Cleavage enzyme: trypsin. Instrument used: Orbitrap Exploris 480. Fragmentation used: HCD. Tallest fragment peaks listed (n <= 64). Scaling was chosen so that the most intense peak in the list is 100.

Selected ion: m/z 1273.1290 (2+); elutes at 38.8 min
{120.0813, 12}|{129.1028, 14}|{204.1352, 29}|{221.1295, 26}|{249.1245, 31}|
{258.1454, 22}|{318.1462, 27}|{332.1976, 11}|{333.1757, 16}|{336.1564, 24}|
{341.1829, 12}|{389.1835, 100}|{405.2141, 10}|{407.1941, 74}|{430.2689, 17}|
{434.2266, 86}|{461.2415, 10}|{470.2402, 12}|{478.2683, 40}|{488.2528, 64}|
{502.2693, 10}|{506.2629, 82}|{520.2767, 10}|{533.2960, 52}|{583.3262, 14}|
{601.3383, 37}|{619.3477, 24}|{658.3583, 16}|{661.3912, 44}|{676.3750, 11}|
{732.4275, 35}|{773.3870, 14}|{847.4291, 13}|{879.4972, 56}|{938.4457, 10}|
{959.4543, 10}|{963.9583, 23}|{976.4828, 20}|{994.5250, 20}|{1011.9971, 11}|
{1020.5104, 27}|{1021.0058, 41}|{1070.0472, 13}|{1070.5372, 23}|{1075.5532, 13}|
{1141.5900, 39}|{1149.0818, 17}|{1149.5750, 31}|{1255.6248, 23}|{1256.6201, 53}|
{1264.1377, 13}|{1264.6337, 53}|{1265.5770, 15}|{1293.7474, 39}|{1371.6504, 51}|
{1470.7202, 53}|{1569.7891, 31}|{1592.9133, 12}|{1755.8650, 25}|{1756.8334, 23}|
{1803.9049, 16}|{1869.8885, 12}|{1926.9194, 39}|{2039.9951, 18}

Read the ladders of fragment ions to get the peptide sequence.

Converting the precursor at m/z 1273.1290 (2+) to neutral mass gives 2544.243 Da.

Start at 19.018 (water plus a proton) and follow the y series from the C-terminus:
y2 204.1352: +185.1174 = possibly G + K
y3 333.1757: +129.0405 = E
y4 434.2266: +101.0509 = T
y5 533.2960: +99.0694 = V
y6 661.3912: +128.0952 = K
y7 732.4275: +71.0363 = A
y8 879.4972: +147.0697 = F
y9 994.5250: +115.0278 = D
y10 1141.5900: +147.0650 = F
y11 1256.6201: +115.0301 = D
y12 1371.6504: +115.0303 = D
y13 1470.7202: +99.0698 = V
y14 1569.7891: +99.0689 = V
y(n) 1755.8650: +186.0759 = possibly W, or A + D, or E + G
y(n) 1869.8885: +114.0235 = N
y(n) 1926.9194: +57.0309 = G
y(n) 2039.9951: +113.0757 = L/I
The whole peptide (MH+) lies 505.26 above the last y ion, matching a gap of unknown composition

The b series is read from the N-terminus and starts from a proton (1.007):
b2 249.1245: +248.1172 = possibly F + T
b3 336.1564: +87.0319 = S
b4 407.1941: +71.0377 = A
b5 506.2629: +99.0688 = V
b6 619.3477: +113.0848 = L/I
b7 676.3750: +57.0273 = G
b9 847.4291: +171.0541 = possibly G + N
b10 976.4828: +129.0537 = E
b11 1075.5532: +99.0704 = V

Across the two ladders, b 847.4291 to the complement of y 1755.8650: 57.04 = G

Reading, N- to C-terminus: (248.1172 Da)SAVLGNGEVVDDFDFAKVTE(185.1174 Da) (unresolved stretches are given as masses). Mass does not tell L from I, so L stands for either.

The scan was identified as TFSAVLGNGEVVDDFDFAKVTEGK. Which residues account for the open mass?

TF accounts for the 248.1172 gap (calc. 248.116).
GK accounts for the 185.1174 gap (calc. 185.116).
The peptide's calculated mass is 2544.238 Da.

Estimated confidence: 0.99
Identified fragments: y2 = 204.1352, y3 = 333.1757, y4 = 434.2266, y5 = 533.2960, y6 = 661.3912, y7 = 732.4275, y8 = 879.4972, y9 = 994.5250, y10 = 1141.5900, y11 = 1256.6201, y12 = 1371.6504, y13 = 1470.7202, y14 = 1569.7891, y16 = 1755.8650, y17 = 1869.8885, y18 = 1926.9194, y18++ = 963.9583, y19 = 2039.9951, y19++ = 1020.5104, y20++ = 1070.0472, y22++ = 1149.0818, b2 = 249.1245, b3 = 336.1564, b4 = 407.1941, b5 = 506.2629, b6 = 619.3477, b7 = 676.3750, b9 = 847.4291, b10 = 976.4828, b11 = 1075.5532, y1-H2O = 129.1028, y19-NH3++ = 1011.9971, b3-H2O = 318.1462, b4-H2O = 389.1835, b5-H2O = 488.2528, b6-H2O = 601.3383, b7-H2O = 658.3583, b8-NH3 = 773.3870, b10-NH3 = 959.4543, a2 = 221.1295, a5 = 478.2683, precursor-H2O++ = 1264.1377, int SAV = 258.1454, int FSAV = 405.2141, Imm-F = 120.0813, y19++ isotope = 1021.0058, y22++ isotope = 1149.5750